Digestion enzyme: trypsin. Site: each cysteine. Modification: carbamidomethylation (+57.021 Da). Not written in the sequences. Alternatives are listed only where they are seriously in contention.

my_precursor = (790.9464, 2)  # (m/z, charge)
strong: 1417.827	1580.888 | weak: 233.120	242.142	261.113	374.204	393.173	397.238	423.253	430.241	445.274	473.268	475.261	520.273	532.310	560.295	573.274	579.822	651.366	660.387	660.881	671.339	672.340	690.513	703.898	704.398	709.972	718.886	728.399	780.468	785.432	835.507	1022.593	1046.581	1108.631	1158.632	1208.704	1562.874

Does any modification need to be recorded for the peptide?
No reportable modification.

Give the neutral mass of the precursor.
By the relation M = (m/z − 1.00728) × 2, M is 1579.878 Da.

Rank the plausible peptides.
YPLVSELKDIYLK 0.99

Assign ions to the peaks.
* 374.204 = b3
* 423.253 = y3
* 445.274 = a4
* 473.268 = b4
* 520.273 = KDIY internal
* 532.310 = a5
* 560.295 = b5
* 579.822 = b10²⁺
* 651.366 = y5
* 660.881 = y11²⁺
* 671.339 = b6-H2O
* 1108.631 = y9
* 1158.632 = b10
* 1417.827 = y12
* 1580.888 = prec

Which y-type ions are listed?
y3, y5, y9, y11 and y12.

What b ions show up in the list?
b3, b4, b5 and b10.